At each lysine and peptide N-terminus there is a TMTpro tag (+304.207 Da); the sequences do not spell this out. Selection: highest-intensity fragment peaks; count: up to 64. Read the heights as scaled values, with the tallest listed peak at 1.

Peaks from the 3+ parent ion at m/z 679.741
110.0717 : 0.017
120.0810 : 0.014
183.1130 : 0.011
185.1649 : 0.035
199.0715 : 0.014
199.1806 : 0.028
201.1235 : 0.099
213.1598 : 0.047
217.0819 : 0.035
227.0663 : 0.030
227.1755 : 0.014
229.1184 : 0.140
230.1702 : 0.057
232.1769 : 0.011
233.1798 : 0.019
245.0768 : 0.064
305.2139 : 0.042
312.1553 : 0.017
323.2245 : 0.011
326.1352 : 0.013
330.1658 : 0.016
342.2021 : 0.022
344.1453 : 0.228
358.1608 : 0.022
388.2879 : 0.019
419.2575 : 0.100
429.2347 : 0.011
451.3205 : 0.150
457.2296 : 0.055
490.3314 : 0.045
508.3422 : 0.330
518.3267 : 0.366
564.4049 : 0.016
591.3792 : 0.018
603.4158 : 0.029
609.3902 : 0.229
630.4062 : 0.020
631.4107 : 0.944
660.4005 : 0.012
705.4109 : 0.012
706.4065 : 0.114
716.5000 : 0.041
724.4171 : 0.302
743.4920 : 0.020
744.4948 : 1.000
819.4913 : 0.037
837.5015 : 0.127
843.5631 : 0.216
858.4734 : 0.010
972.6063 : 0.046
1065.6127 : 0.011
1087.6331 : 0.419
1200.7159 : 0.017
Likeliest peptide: NVLIVEDIIDTGK (0.99)
Modified residues: only the fixed ones
Chemical formula: C79[13C]14H159N17[15N]4O28
Calculated mass: 2036.2015 Da
Share of listed intensity explained: 95%
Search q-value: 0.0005
From protein: Hypoxanthine-guanine phosphoribosyltransferase (HPRT1, P00492)
Position in protein: 129-141
Taxon: Homo sapiens
Precursor neutral mass: 2036.201 Da
Peak annotations: [(185.1649, "internal-VL-CO"), (199.0715, "internal-DT-H2O"), (199.1806, "internal-LI-CO"), (201.1235, "internal-VE-CO"), (213.1598, "internal-VL"), (217.0819, "internal-DT"), (227.0663, "internal-ED-H2O"), (227.1755, "internal-LI"), (229.1184, "internal-VE"), (245.0768, "internal-ED"), (305.2139, "intact tag"), (312.1553, "internal-IDT-H2O"), (326.1352, "internal-VED-H2O"), (330.1658, "internal-IDT"), (342.2021, "internal-IVE"), (344.1453, "internal-VED"), (358.1608, "internal-EDI"), (419.2575, "b1"), (451.3205, "y1"), (457.2296, "internal-IVED"), (490.3314, "a2"), (508.3422, "y2"), (518.3267, "b2"), (591.3792, "y3-H2O"), (603.4158, "a3"), (609.3902, "y3"), (631.4107, "b3"), (706.4065, "y4-H2O"), (716.5000, "a4"), (724.4171, "y4"), (744.4948, "b4"), (819.4913, "y5-H2O"), (837.5015, "y5"), (843.5631, "b5"), (972.6063, "b6"), (1065.6127, "y7"), (1087.6331, "b7"), (1200.7159, "b8")]

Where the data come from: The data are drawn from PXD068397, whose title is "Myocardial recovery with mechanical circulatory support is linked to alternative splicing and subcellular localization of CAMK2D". Organism: Homo sapiens. Digestion was done with trypsin. Instrument: Q Exactive HF-X. Note that fragments of known charge are reported as if singly charged.